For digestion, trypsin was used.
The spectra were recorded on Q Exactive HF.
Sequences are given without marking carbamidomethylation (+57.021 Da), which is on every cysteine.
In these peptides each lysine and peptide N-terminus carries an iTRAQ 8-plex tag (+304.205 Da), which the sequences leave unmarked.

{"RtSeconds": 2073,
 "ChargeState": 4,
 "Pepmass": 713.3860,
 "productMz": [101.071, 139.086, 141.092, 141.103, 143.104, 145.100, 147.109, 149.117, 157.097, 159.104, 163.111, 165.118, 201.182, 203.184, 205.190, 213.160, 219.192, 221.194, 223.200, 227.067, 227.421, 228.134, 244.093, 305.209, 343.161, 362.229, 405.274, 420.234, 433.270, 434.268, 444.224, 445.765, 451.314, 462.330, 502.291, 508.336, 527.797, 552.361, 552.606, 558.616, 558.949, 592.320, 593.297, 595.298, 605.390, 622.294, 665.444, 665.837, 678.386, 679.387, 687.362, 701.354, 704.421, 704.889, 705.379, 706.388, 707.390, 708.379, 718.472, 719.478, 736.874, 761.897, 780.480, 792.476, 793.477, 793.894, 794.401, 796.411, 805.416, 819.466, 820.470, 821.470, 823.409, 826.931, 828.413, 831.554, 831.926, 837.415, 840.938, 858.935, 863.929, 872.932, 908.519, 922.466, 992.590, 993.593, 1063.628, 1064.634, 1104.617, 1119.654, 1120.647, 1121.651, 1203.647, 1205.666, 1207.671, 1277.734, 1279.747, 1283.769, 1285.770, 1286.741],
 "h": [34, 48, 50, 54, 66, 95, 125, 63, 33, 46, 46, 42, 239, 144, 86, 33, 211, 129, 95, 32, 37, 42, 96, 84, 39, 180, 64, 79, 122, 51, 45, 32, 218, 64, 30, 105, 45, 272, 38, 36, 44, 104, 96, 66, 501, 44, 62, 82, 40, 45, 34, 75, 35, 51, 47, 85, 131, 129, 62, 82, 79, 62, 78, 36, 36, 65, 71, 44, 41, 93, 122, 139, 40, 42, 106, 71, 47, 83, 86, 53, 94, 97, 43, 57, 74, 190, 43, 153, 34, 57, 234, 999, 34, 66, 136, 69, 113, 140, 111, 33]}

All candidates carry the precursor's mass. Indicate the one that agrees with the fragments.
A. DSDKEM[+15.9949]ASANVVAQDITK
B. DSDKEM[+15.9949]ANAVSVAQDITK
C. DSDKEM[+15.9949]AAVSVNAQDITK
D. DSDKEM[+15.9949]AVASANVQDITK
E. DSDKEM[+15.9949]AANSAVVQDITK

Select E (DSDKEM[+15.9949]AANSAVVQDITK). How many b and y ions does each candidate match? 12 for A, 12 for B, 12 for C, 13 for D and 16 for E.

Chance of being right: 0.99
Annotation: 552.361: y2+ | 451.314: y1+ | 828.413: b10-H2O++ | 592.320: b5++ | 872.932: b11++ | 863.929: b11-H2O++ | 305.209: tag ion | 837.415: b10++ | 665.837: b6++ | 420.234: b1+ | 736.874: b8++ | 780.480: y4+ | 701.354: b7++ | 794.401: b9++ iso1 | 793.894: b9++ | 665.444: y3+ | 922.466: b12++ | 527.797: b4++ | 622.294: b3+ | 908.519: y5+ | 101.071: imm. Q | 445.765: y5-H2O++